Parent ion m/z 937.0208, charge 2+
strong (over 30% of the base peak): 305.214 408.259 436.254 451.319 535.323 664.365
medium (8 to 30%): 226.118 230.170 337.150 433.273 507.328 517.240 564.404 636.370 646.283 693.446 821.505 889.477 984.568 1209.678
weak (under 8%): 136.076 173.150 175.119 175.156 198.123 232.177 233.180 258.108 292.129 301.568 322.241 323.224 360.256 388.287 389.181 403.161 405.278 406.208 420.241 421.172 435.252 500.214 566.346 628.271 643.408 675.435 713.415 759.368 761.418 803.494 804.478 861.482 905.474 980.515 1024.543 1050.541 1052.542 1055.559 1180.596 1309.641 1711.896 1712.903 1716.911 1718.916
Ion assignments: y1 (451.319); y2 (564.404); y3 (693.446); y4 (821.505); y5 (984.568); y7 (1209.678); b1 (436.254); b2 (535.323); b3 (664.365); b4 (761.418); b5 (889.477); b6 (1052.542); b7 (1180.596); b8 (1309.641); y3-H2O (675.435); y4-H2O (803.494); y4-NH3 (804.478); a1 (408.259); a2 (507.328); a3 (636.370); a5 (861.482); a6 (1024.543); internal PQ-CO (198.123); internal PQ (226.118); internal QE (258.108); internal QY (292.129); internal PQY (389.181); internal YQE-H2O (403.161); internal YQE (421.172); internal PQYQ (517.240); internal PQYQE (646.283); internal PQYQEL (759.368); immonium Y (136.076); cleaved tag (305.214)
Assignment: (+304.21)-MVEPQYQELK(+304.21)
Chance of being right: 0.99
Modifications: a TMTpro tag on the N-terminus and a TMTpro tag on K10
Calculated monoisotopic mass: 1872.0312 Da
Mass error: -2.2 ppm
Share of listed intensity explained: 80%
Bonds covered: 9 of 9
Taxon: Rattus norvegicus

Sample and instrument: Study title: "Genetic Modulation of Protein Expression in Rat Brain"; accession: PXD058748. Organism of origin: Rattus norvegicus. Conditions of this sample: material: whole brain. Cleaved with trypsin. Mass spectrometer: Orbitrap Fusion. Fragmentation method: HCD.